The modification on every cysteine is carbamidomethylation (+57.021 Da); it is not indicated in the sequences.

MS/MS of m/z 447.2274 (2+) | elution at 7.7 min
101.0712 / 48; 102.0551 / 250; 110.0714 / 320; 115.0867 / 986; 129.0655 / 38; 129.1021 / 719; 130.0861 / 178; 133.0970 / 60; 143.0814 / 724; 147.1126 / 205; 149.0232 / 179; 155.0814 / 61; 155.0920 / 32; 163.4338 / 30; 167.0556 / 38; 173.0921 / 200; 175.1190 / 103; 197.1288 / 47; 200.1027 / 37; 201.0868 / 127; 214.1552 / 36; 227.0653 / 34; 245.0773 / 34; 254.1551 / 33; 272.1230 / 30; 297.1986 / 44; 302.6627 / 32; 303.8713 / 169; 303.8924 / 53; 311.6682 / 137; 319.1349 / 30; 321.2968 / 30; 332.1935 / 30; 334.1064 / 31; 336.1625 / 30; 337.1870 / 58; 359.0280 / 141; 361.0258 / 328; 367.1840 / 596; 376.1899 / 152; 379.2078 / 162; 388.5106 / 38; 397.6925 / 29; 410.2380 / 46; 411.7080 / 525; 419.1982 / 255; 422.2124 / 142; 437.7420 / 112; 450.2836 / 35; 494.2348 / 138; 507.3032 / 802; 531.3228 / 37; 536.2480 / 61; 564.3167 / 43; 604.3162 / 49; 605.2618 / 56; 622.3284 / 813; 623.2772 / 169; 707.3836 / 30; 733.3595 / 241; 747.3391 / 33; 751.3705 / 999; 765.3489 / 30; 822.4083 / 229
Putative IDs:
  AAEDGFRK [99%]
Molecular formula: C38H60N12O13
Calculated mass: 892.4403 Da
Share of listed intensity explained: 71%
Cleavages seen: 6 of 7
From protein: Protein kinase C and casein kinase substrate in neurons protein 3 (PACSIN3, Q9UKS6)
Species: Homo sapiens
Order not fixed by the main ion series: F6-R7
Peaks accounted for: y1 (147.11), y3 (450.28), y4 (507.30), y4++ (254.16), y5 (622.33), y5++ (311.67), y6 (751.37), y6++ (376.19), y7 (822.41), y7++ (411.71), b2 (143.08), b3 (272.12), b7 (747.34), y1-H2O (129.10), y1-NH3 (130.09), y5-H2O (604.32), y5-H2O++ (302.66), y6-H2O (733.36), y6-H2O++ (367.18), a2 (115.09), AE-CO internal (173.09), AE internal (201.09), ED-H2O internal (227.07), ED internal (245.08), immonium E (102.06)

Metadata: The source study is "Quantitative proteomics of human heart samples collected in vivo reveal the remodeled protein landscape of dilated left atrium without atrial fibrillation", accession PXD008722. The material is from Homo sapiens. The sample: material: right atrium biopsy; clinical group: mitral valve regurgitation; fraction: 11. Protein digestion was performed with trypsin. Spectra from Q Exactive, fragmentation method HCD.